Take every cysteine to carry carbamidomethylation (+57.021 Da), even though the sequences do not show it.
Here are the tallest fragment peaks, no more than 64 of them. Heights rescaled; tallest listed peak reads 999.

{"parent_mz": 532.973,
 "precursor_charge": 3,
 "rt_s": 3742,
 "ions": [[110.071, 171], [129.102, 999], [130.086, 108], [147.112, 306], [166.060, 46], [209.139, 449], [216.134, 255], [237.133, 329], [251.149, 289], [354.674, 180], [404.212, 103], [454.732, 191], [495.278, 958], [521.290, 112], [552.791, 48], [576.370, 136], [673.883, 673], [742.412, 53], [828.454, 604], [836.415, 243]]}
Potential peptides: {"LHGRDEVTLTLSKK": "secure"}
Mods: none
Share of listed intensity explained: 67%
Backbone bonds with an ion: 7 of 13
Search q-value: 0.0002
Source protein: DNA-directed RNA polymerase subunit alpha (rpoA, Q88QL1)
Taxon: Pseudomonas putida
Observed mass: 1595.897 Da
Residues the ladder does not order: G3-E6, T10-K13
Explained peaks:
mz,ion
129.102,y_1-H2O
495.278,y_13+++
673.883,y_12++
147.112,y_1
251.149,b_2
454.732,b_8++
354.674,b_6++
110.071,Imm-H
576.370,y_5
130.086,y_1-NH3
404.212,b_7++
742.412,y_13++
552.791,b_10-H2O++

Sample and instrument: organism=Pseudomonas putida KT2440. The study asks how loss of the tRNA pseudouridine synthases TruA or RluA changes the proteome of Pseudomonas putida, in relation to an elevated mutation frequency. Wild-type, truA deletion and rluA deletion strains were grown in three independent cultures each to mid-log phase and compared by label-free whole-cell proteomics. The sample: strain: PaW85 (KT2440 isogenic); material: whole cells; genotype: wild type; medium: M9 glucose + casamino acids; time: mid-log phase. Digest: trypsin. Which instrument? LTQ Orbitrap XL.